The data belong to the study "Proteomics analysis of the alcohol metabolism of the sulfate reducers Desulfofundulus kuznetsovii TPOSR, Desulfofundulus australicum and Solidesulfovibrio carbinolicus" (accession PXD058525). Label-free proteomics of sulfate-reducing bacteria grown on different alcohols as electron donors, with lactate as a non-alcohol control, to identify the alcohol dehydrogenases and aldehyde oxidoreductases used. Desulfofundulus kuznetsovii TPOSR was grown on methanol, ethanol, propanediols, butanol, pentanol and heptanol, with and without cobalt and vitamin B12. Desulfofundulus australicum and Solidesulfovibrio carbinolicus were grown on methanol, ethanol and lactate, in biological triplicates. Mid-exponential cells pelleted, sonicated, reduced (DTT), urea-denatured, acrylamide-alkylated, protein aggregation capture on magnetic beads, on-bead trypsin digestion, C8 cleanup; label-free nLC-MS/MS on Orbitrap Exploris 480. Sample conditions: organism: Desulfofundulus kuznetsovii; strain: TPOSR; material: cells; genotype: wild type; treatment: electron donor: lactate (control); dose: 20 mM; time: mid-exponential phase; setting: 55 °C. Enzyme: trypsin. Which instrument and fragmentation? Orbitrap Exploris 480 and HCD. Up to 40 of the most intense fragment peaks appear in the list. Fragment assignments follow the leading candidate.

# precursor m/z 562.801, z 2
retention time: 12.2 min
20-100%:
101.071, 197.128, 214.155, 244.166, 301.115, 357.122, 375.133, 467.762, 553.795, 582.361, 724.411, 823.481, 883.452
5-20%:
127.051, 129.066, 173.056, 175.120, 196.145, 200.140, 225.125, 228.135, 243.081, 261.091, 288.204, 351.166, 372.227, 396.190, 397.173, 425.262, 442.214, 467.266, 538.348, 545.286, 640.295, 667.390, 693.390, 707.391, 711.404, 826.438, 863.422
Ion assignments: 553.795 precursor-H2O^2+; 883.452 y9; 582.361 y6; 101.071 a1; 214.155 a2; 244.166 y2; 173.056 int. GD; 372.227 y4; 711.404 y7; 397.173 b4-NH3; 863.422 b9-H2O; 640.295 b6; 693.390 y7-H2O; 129.066 int. GA; 826.438 y8; 225.125 b2-NH3; 396.190 b4-H2O
Assignment: QIGDEPIGAPK, probability 99%
PTMs: none
Chemical formula: C49H81N13O17
Monoisotopic mass: 1123.5873 Da
Share of listed intensity explained: 49%
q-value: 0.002
Specificity: one end was not made by the enzyme
Stretches of unproven order: Q1-I2, G8-A9, P10-K11